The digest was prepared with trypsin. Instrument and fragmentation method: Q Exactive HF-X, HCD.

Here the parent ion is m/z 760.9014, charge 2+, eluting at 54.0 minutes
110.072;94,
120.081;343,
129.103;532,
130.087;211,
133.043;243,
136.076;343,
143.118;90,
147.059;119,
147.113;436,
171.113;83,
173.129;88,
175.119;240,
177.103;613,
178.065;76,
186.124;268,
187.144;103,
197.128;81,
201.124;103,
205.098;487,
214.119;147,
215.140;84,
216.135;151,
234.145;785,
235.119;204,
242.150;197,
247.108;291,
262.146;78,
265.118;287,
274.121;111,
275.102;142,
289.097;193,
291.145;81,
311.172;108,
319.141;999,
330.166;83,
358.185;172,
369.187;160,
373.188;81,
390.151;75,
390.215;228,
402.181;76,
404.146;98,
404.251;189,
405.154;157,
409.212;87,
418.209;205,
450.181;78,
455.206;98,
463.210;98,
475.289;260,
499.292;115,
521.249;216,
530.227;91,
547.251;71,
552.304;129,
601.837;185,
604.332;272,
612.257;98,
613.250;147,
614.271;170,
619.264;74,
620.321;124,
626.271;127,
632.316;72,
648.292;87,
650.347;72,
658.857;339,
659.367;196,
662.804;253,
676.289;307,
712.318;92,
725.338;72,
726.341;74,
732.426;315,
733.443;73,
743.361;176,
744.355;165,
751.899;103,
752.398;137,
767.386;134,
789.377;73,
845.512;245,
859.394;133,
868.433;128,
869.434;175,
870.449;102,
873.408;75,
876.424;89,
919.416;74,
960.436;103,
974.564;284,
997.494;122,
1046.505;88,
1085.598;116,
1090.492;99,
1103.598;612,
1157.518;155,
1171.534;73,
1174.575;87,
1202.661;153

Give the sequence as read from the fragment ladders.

Precursor record: m/z 760.9014 | charge 2+ | neutral mass 1519.788 Da.

y ladder as read from the C-terminus, with water plus a proton (19.018) as the base:
y1 147.113: +128.095 = K
y2 234.145: +87.032 = S
y4 404.251: +170.106 = a gap (could be A + V, or G + L/I, in either order)
y5 475.289: +71.038 = A
y6 604.332: +129.043 = E
y7 732.426: +128.094 = K
y8 845.512: +113.086 = L/I
y9 974.564: +129.052 = E
y10 1103.598: +129.034 = E
y11 1202.661: +99.063 = V
Remaining mass between the last y ion and MH+: 318.13 = an unresolved gap

b series (read from the N-terminus; start 1.007, a proton):
b2 205.098: +204.091 = a gap (could be F + G, in either order)
b3 319.141: +114.043 = N
b4 418.209: +99.068 = V
b5 547.251: +129.042 = E
b6 676.289: +129.038 = E
b7 789.377: +113.088 = L/I
b(n) 1174.575: +385.198 = an unresolved gap
What is left from the last b ion to MH+ less water: 328.21 = an unresolved gap

Between the cleavages of b 1174.575 and y 404.251, by the precursor mass: 57.02 = G
Between the cleavages of b 1174.575 and y 234.145, by the precursor mass: 113.08 = L/I

Partial sequence: <204.091>NVEELKEAGLSK. L stands for leucine or isoleucine, which have the same mass.

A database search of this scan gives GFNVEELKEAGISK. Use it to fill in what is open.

204.091: GF, 204.090 by calculation
The whole peptide comes to 1519.788 Da, against 1519.788 measured.

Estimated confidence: very strong, 99%
Fragment ions: 319.141 is b3, 234.145 is y2, 177.103 is a2, 1103.598 is y10, 129.103 is y1-H2O, 205.098 is b2, 147.113 is y1, 120.081 is F immonium, 658.857 is y12(2+), 732.426 is y7, 676.289 is b6, 974.564 is y9, 604.332 is y6, 186.124 is internal NV-CO, 475.289 is y5, 845.512 is y8, 390.215 is a4, 130.087 is y1-NH3, 418.209 is b4, 242.150 is internal AGI, 404.251 is y4, 601.837 is y11(2+), 1202.661 is y11, 216.135 is y2-H2O, 214.119 is internal NV, 752.398 is prec-NH3(2+), 552.304 is y10(2+), 201.124 is internal IS, 751.899 is prec-H2O(2+), 530.227 is b5-NH3, 143.118 is internal GI-CO, 173.129 is internal IS-CO, 1174.575 is b11, 171.113 is internal GI, 291.145 is a3, 789.377 is b7, 650.347 is y12-NH3(2+), 547.251 is b5